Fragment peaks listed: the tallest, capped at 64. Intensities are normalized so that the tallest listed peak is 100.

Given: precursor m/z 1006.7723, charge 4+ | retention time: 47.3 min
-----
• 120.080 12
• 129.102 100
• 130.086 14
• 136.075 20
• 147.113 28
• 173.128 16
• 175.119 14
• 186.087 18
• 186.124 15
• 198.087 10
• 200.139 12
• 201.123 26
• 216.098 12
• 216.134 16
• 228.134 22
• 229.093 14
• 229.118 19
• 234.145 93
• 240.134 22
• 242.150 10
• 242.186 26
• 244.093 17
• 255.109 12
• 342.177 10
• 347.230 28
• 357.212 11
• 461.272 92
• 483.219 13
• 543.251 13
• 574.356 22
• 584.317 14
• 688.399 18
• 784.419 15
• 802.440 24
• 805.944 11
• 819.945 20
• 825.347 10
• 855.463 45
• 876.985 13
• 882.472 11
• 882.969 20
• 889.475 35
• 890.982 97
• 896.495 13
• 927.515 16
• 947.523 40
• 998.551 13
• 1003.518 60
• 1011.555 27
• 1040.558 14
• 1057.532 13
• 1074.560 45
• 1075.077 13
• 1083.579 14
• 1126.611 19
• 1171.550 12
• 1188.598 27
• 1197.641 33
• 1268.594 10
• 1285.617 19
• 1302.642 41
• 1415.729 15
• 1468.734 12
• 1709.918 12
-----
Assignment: IKSLEDQLAQAK(cam)ANAAALQGSLDQSLNNANSNNINISK
Est. probability: 0.70
Annotated peaks: [(129.102, "y1-H2O+"), (890.982, "b17++"), (234.145, "y2+"), (461.272, "y4+"), (1003.518, "y9+"), (1074.560, "y10+"), (855.463, "b16++"), (1302.642, "y12+"), (947.523, "b18++"), (889.475, "y8+"), (1197.641, "b11+"), (147.113, "y1+"), (347.230, "y3+"), (1011.555, "b19++"), (1188.598, "y11+"), (242.186, "b2+"), (201.123, "int(SL)"), (802.440, "y7+"), (228.134, "int(LN)"), (574.356, "y5+"), (882.969, "b17-NH3++ iso1"), (819.945, "b15++"), (1126.611, "b10+"), (1285.617, "y12-NH3+"), (229.118, "int(LD)"), (688.399, "y6+"), (186.087, "int(AN)"), (244.093, "int(DQ)"), (216.134, "y2-H2O+"), (173.128, "int(SL-CO)"), (927.515, "b8+"), (1415.729, "y13+"), (784.419, "b14++"), (229.093, "int(NN)"), (1083.579, "b21++"), (130.086, "y1-NH3+"), (1057.532, "y10-NH3+"), (998.551, "b9+"), (216.098, "int(QS)"), (1709.918, "b16+"), (200.139, "int(LN-CO)"), (882.472, "b17-NH3++"), (198.087, "int(QS-H2O)"), (242.150, "int(QL)"), (342.177, "int(LNN)")]

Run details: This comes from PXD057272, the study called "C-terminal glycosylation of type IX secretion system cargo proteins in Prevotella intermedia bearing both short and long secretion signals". The sample was taken from Prevotella intermedia ATCC 25611 = DSM 20706. The sample: strain: ATCC 25611; medium: brain-heart infusion and tryptic soy broth with hemin, vitamin K and cysteine; time: 24 h growth. The sample was digested using trypsin. MS instrument: Orbitrap Fusion Lumos.